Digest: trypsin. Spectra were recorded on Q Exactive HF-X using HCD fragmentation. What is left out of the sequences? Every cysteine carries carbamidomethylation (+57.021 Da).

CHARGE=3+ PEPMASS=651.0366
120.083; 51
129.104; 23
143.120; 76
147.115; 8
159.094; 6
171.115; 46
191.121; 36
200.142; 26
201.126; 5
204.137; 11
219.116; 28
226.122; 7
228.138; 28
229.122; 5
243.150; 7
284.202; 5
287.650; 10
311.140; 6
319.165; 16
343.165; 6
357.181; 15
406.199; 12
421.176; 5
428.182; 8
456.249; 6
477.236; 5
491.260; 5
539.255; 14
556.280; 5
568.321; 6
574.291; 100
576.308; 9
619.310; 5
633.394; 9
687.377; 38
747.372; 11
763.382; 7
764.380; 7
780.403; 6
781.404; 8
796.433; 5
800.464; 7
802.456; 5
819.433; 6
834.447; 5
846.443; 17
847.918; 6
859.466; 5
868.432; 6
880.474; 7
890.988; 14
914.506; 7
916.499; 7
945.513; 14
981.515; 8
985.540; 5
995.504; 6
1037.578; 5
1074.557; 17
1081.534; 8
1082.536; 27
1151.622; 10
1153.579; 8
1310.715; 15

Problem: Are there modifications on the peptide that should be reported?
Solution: No, none.

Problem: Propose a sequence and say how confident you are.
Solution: AVLDNKPVEANILPASGDK
Estimated probability: 90%

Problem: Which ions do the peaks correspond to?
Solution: 129.10 y1-18, 143.12 a2, 147.12 y1, 171.12 b2, 200.14 internal NI-28, 201.13 internal LD-28, 228.14 internal NI, 229.12 internal LD, 243.15 internal NK, 284.20 b3, 287.65 y6(2+), 319.17 y3, 343.17 internal LDN, 406.20 y4, 428.18 internal PASGD, 477.24 y5, 556.28 y6-18, 574.29 y6, 687.38 y7, 800.46 y8, 834.45 y16(2+), 890.99 y17(2+), 914.51 y9, 985.54 y10, 1037.58 b10, 1151.62 b11, 1310.72 y13

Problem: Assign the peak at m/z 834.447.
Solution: m/z 834.447 = y16(2+); the last 16 residues (DNKPVEANILPASGDK), charge 2+.

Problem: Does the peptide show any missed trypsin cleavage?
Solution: The peptide contains none.

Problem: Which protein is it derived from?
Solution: Aspartate-semialdehyde dehydrogenase (asd, A0A1D2LWF2, Brochothrix thermosphacta), residues 176 to 194.